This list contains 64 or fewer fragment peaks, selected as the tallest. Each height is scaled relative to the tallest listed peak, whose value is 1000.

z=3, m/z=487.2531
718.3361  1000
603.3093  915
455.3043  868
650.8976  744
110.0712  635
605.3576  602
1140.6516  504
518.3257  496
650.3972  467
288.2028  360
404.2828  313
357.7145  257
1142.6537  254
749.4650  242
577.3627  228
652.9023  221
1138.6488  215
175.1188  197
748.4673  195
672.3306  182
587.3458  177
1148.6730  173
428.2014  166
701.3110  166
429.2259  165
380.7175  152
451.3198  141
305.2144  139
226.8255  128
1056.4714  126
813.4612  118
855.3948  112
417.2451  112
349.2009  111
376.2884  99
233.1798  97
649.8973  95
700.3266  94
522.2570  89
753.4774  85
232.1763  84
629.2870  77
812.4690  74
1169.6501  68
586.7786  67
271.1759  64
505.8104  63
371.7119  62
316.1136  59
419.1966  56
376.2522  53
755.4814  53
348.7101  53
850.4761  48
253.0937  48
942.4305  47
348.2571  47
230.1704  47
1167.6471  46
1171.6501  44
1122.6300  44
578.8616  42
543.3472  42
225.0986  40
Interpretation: (tmtpro)-VNSHN(deam)GEELR (confidence 99%)
Mods: a TMTpro tag on the N-terminus and deamidation on N5; Molecular formula: C54[13C]7H99N17[15N]2O22; Calculated monoisotopic mass: 1458.7388 Da; Precursor mass error: -0.9 ppm; Explained intensity: 52%; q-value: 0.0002; Observed mass: 1458.737 Da
Peak annotations:
  110.0712 immonium H
  175.1188 y1
  225.0986 internal SH
  253.0937 internal HN(deam)
  271.1759 y2-NH3
  288.2028 y2
  305.2144 tag ion
  316.1136 internal GEE
  371.7119 b4^2+
  376.2884 a1
  404.2828 b1
  417.2451 y3
  419.1966 y7-H2O^2+
  428.2014 y7^2+
  429.2259 b5^2+
  518.3257 b2
  522.2570 b7^2+
  577.3627 a3
  586.7786 b8^2+
  587.3458 b3-H2O
  603.3093 y5
  605.3576 b3
  700.3266 y6-H2O
  701.3110 y6-NH3
  718.3361 y6
  855.3948 y7
  942.4305 y8
  1056.4714 y9

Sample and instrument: The protease used was trypsin. The data come from Orbitrap Fusion Lumos.